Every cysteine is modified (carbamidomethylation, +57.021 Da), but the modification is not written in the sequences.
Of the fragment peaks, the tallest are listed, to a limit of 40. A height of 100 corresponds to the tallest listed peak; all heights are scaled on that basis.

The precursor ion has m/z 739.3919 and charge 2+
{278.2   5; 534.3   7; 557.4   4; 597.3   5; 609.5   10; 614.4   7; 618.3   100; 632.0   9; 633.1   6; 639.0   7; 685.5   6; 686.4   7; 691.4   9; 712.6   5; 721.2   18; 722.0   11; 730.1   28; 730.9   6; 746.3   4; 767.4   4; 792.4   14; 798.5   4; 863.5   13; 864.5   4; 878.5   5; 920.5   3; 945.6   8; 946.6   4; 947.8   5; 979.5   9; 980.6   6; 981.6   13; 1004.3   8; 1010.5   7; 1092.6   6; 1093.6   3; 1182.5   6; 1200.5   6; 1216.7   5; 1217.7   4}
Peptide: ELPQFATGENLPR(+6.02) (confident, 99%)
Modifications: a heavy SILAC label on R13 | Elemental formula: C59[13C]6H102N18O21 | Calculated monoisotopic mass: 1476.7668 Da | Precursor mass error: +1.6 ppm | Share of listed intensity explained: 55% | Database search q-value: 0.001 | Order not shown by the fragments: E1-L2, P3-Q4, G8-L11, P12-R13
Assigned peaks:
mz,ion
278.2,y2
597.3,b5-H2O
609.5,y11-H2O^2
618.3,y11^2
686.4,b6
691.4,y6
730.1,precursor-H2O^2
792.4,y7
863.5,y8
864.5,y8+i
1010.5,y9
1182.5,b11-H2O
1200.5,b11

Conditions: Organism of origin: Homo sapiens. Experimental condition: strain: 293T; material: cell lysate; extract: streptavidin affinity purification. Proteins were digested with trypsin. The experiment used LTQ Orbitrap Velos as its mass spectrometer. MS2 resolution: low (0.5 m/z tolerance).